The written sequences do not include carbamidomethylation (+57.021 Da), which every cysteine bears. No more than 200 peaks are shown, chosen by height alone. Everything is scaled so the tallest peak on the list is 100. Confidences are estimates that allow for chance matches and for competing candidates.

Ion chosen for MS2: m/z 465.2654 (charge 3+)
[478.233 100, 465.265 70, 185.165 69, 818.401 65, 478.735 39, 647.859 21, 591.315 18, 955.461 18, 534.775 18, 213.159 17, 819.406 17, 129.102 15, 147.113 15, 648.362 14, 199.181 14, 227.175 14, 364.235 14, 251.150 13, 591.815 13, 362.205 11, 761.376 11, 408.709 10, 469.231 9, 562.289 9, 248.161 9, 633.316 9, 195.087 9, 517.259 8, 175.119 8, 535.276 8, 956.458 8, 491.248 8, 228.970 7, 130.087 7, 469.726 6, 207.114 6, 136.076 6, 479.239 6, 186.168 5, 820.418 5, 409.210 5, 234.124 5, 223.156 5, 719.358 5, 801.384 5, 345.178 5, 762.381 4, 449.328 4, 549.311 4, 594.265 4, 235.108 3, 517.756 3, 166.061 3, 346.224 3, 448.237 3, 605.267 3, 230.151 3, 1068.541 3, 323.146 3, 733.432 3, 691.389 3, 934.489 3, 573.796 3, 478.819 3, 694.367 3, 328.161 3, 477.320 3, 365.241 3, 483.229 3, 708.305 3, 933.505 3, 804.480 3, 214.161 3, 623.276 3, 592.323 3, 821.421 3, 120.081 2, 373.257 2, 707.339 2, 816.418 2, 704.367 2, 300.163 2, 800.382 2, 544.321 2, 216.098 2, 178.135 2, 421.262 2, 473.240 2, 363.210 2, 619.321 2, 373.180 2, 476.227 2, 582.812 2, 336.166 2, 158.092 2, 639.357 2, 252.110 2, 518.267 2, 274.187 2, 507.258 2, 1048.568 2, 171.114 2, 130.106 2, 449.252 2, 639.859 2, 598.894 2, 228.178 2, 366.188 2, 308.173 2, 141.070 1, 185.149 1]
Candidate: VLLLHGGAAAENTK (prob. 99%)
Chemical formula: C61H104N18O19
Theoretical neutral mass: 1392.7725 Da
Mass error: +1.3 ppm
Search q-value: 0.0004
Precursor neutral mass: 1392.774 Da
Fragment assignments: 129.102 [y1-18], 130.087 [y1-17], 130.106 [y1-18 iso1], 147.113 [y1], 185.165 [a2], 186.168 [a2 iso1], 195.087 [int HG], 199.181 [int LL-28], 213.159 [b2], 214.161 [b2 iso1], 216.098 [int NT], 223.156 [int LH-28], 227.175 [int LL], 228.178 [int LL iso1], 230.151 [y2-18], 248.161 [y2], 251.150 [int LH], 252.110 [int HGG], 308.173 [int LHG], 323.146 [int HGGA], 345.178 [y3-17], 362.205 [y3], 363.210 [y3 iso1], 364.235 [int LLH], 365.241 [int LLH iso1], 465.265 [p^3+], 469.231 [y10-18^2+], 469.726 [y10-17^2+], 473.240 [y4-18], 477.320 [int LLLH], 478.233 [y10^2+], 478.735 [y10^2+ iso1], 479.239 [y10^2+ iso2], 491.248 [y4], 534.775 [y11^2+], 535.276 [y11^2+ iso1], 562.289 [y5], 582.812 [y12-17^2+], 591.315 [y12^2+], 591.815 [y12^2+ iso1], 633.316 [y6], 647.859 [y13^2+], 648.362 [y13^2+ iso1], 704.367 [y7], 761.376 [y8], 762.381 [y8 iso1], 800.382 [y9-18], 801.384 [y9-17], 818.401 [y9], 819.406 [y9 iso1], 955.461 [y10], 956.458 [y10 iso1], 1068.541 [y11]

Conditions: Sample details: organism: Metallosphaera javensis and Candidatus Micrarchaeota ARM-1; material: whole cells; treatment: co-culture with symbiont ARM-1. For digestion, trypsin was used. How were the spectra acquired? On Orbitrap Exploris 480, using HCD.